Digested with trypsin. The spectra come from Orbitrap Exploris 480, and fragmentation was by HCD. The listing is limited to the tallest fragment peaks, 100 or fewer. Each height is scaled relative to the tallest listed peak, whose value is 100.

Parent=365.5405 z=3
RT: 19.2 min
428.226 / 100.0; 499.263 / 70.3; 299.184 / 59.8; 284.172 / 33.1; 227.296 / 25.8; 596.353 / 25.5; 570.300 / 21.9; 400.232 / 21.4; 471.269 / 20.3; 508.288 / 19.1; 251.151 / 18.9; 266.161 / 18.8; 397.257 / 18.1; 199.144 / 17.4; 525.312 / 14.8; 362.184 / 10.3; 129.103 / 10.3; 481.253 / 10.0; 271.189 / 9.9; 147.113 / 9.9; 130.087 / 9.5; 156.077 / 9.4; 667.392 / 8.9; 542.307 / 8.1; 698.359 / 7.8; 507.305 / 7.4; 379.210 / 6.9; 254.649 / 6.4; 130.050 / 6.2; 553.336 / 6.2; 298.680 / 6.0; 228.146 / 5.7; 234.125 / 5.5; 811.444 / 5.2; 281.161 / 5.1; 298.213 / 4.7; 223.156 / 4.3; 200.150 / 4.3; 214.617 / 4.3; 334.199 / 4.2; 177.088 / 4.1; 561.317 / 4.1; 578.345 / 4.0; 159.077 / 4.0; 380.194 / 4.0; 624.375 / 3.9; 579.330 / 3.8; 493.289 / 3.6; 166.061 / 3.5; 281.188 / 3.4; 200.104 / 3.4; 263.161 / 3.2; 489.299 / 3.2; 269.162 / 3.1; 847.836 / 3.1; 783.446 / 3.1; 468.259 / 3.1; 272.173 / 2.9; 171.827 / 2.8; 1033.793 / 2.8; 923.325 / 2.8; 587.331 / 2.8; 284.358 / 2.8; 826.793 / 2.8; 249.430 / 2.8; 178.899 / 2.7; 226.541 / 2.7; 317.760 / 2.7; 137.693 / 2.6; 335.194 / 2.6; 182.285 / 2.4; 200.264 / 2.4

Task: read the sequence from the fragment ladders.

The precursor m/z of 365.5405 at charge 3+ translates to a neutral mass of 1093.600 Da.

y series, read from the C-terminus, starting from water plus a proton (19.018):
y1 147.113: +128.095 = K
y2 284.172: +137.059 = H
y3 397.257: +113.085 = L/I
y4 525.312: +128.055 = Q
y5 596.353: +71.041 = A
y6 667.392: +71.039 = A
The whole peptide (MH+) lies 427.21 above the last y ion, matching a gap, left open

b ladder, read from the N-terminal end, beginning with a proton (1.007):
b2 228.146: +227.139 = a gap that could be A + R, or L/I + N, or Q + V
b3 299.184: +71.038 = A
b4 428.226: +129.042 = E
b5 499.263: +71.037 = A
b6 570.300: +71.037 = A
b7 698.359: +128.059 = Q
b8 811.444: +113.085 = L/I
From the final b ion to the whole peptide (MH+ minus water): 265.15 = a gap that could be H + K

Combined: [227.139]AEAAQLHK. These steps give only the mass of each gap. L is written for L/I.

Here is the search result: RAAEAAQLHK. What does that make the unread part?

RA accounts for the 227.139 gap (calc. 227.138).
Its calculated mass is 1093.599 Da, and the precursor gives 1093.600.

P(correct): 0.99
Annotation: 129.10 [y1-H2O]; 130.09 [y1-NH3]; 147.11 [y1]; 200.10 [internal AQ]; 200.15 [a2]; 214.62 [b4^2+]; 223.16 [internal LH-CO]; 228.15 [b2]; 251.15 [internal LH]; 254.65 [y4-NH3^2+]; 263.16 [y4^2+]; 266.16 [y2-H2O]; 271.19 [a3]; 284.17 [y2]; 298.68 [y5^2+]; 299.18 [b3]; 334.20 [y6^2+]; 379.21 [internal QLH]; 397.26 [y3]; 400.23 [a4]; 428.23 [b4]; 471.27 [a5]; 481.25 [b5-H2O]; 499.26 [b5]; 507.31 [y4-H2O]; 508.29 [y4-NH3]; 525.31 [y4]; 542.31 [a6]; 570.30 [b6]; 579.33 [y5-NH3]; 596.35 [y5]; 667.39 [y6]; 698.36 [b7]; 783.45 [a8]; 811.44 [b8]